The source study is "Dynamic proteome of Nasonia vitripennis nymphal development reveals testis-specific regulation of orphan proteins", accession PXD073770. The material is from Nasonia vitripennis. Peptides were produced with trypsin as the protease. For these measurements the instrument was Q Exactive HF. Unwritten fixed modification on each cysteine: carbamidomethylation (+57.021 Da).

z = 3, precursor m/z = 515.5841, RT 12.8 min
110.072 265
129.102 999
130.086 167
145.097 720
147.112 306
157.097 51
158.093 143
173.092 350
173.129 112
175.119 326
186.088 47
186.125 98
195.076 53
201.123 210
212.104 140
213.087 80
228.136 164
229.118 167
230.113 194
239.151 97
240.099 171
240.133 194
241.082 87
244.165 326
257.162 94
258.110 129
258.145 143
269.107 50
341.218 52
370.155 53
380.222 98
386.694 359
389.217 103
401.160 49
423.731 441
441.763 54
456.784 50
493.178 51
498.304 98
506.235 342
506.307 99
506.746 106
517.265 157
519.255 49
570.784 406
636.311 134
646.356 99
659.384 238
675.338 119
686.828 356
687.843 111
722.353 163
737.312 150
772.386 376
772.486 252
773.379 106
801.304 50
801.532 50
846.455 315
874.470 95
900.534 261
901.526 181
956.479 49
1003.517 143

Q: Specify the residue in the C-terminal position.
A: Lysine [K].

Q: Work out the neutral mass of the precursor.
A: 1543.730 Da, obtained as 3 × (m/z − 1.00728).

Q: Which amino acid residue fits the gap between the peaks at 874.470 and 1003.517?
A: The gap equals 129.047 and corresponds to glutamate (E), which has a residue mass of 129.043.

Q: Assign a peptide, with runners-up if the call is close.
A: TATMHEDLEKNQK
Confidence in the match: 99%

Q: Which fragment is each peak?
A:
- 110.07: H immonium
- 129.10: y1-H2O
- 130.09: y1-NH3
- 145.10: a2
- 147.11: y1
- 173.09: b2
- 257.16: y2-H2O
- 258.15: y2-NH3
- 370.16: internal TMH
- 380.22: y6(2+)
- 389.22: y3
- 570.78: y9(2+)
- 636.31: y10(2+)
- 646.36: y5
- 686.83: y11(2+)
- 722.35: y12(2+)
- 874.47: y7
- 1003.52: y8

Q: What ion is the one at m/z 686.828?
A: mz=686.828; ion=y11(2+); description=the last 11 residues (TMHEDLEKNQK), charge 2+

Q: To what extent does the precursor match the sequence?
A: The m/z should be 515.5840 in theory, so the error is +0.3 ppm.